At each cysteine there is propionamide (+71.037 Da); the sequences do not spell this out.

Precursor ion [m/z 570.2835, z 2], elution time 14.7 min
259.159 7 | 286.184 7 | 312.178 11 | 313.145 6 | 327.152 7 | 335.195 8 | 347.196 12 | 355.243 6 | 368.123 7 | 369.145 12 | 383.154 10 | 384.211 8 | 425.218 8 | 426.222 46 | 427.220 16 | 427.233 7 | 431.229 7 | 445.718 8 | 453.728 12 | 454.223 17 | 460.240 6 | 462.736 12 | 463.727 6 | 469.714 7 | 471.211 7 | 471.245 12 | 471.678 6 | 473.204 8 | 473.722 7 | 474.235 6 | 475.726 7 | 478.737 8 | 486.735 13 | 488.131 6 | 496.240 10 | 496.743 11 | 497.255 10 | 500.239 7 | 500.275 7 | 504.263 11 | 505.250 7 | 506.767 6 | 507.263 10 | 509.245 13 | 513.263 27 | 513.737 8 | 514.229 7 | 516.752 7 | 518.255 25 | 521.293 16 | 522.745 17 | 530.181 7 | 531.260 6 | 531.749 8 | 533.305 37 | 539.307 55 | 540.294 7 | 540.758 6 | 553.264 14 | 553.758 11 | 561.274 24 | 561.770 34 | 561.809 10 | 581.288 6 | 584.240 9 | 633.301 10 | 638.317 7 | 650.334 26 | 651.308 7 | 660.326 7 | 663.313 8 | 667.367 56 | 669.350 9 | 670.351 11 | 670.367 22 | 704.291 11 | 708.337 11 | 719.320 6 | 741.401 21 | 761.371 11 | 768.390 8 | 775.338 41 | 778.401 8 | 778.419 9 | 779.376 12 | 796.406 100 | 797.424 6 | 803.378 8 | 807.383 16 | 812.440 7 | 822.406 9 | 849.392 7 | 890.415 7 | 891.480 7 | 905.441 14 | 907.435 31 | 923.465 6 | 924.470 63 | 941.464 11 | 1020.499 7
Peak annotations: 312.18 is y2, 426.22 is y3, 453.73 is y7-H2O++, 454.22 is y7-NH3++, 462.74 is y7++, 473.20 is b4, 504.26 is y8-H2O++, 513.26 is y8++, 521.29 is y4-H2O, 539.31 is y4, 561.27 is p-H2O++, 561.77 is p-NH3++, 584.24 is b5-NH3, 650.33 is y5-NH3, 667.37 is y5, 778.40 is y6-H2O, 779.38 is y6-NH3, 796.41 is y6, 907.44 is y7-NH3, 924.47 is y7
Possible peptides: {"NTQEQLNHR": "very strong"}
Calculated monoisotopic mass: 1138.5479 Da | Error: +4.0 ppm | Share of listed intensity explained: 42% | Cleavages seen: 7 of 8 | Protein's organism: Homo sapiens | Neutral mass: 1138.552 Da | Order taken from the database: H8-R9

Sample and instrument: Sample: Homo sapiens. Sample conditions: material: cerebral cortex; clinical group: chronic traumatic encephalopathy; extract: sarkosyl-insoluble fraction. Digestion of the proteins employed trypsin. The spectra were recorded on timsTOF Pro.